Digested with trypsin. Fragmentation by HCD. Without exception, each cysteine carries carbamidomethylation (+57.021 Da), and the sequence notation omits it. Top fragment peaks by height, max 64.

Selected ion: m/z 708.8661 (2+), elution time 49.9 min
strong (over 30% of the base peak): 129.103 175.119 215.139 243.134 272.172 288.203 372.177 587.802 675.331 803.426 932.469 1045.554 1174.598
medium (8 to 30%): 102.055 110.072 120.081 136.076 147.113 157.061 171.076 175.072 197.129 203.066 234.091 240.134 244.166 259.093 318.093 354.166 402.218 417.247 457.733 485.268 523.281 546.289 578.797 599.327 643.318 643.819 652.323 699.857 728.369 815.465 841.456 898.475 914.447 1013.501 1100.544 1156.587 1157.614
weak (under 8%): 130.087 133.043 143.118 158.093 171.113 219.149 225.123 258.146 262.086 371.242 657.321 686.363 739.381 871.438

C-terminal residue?
Residue: arginine (R).

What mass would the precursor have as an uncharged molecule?
Mass (neutral) 1415.718 Da, computed as (m/z − 1.00728) × 2.

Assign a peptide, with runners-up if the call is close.
LEELEKEEELR (prob. 99%)

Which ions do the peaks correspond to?
y1 +R = 175.119, y2 +L = 288.203, y3 +E = 417.247, y4 +E = 546.289, y5 +E = 675.331, y6 +K = 803.426, y6++ = 402.218, y7 +E = 932.469, y8 +L = 1045.554, y8++ = 523.281, y9 +E = 1174.598, y9++ = 587.802, y10++ +E = 652.323, b2 +LE = 243.134, b3 +E = 372.177, b7 = 871.438, y1-NH3 = 158.093, y5-H2O = 657.321, y7-H2O++ = 457.733, y9-H2O = 1156.587, y9-H2O++ = 578.797, y10-H2O++ = 643.318, b2-H2O = 225.123, b3-H2O = 354.166, a2 = 215.139, p-H2O++ = 699.857, internal-EK-H2O = 240.134, internal-EK = 258.146, internal-EE = 259.093, E immonium = 102.055, y10-H2O++ 13C = 643.819